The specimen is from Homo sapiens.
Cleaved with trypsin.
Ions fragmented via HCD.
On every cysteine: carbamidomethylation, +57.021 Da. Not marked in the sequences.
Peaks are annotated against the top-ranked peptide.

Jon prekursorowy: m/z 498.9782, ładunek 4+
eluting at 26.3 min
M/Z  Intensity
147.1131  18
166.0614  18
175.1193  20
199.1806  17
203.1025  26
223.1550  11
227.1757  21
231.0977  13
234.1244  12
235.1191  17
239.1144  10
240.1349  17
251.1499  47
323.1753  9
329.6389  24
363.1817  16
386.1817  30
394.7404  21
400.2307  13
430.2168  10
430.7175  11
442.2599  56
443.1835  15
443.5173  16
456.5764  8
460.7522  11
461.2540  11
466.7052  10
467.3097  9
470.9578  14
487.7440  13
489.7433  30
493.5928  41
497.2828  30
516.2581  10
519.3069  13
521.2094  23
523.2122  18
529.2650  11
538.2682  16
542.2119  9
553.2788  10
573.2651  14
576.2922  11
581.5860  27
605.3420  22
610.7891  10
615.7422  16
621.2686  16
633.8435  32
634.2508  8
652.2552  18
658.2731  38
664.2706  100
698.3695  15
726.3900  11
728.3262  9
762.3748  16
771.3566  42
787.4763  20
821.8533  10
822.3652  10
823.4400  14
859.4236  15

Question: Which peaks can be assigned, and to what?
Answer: 175.12 y1, 363.18 y3, 523.21 y4, 652.26 y5, 542.21 y8²⁺, 615.74 y9²⁺, 664.27 y10²⁺, 443.18 y10³⁺, 728.33 y11²⁺, 581.59 y14³⁺, 251.15 b2, 538.27 b5, 634.25 y5-H2O, 223.16 a2, 443.52 y10³⁺ 13C

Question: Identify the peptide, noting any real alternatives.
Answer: IHTGEKPFRCDECGMR
ID confidence: 99%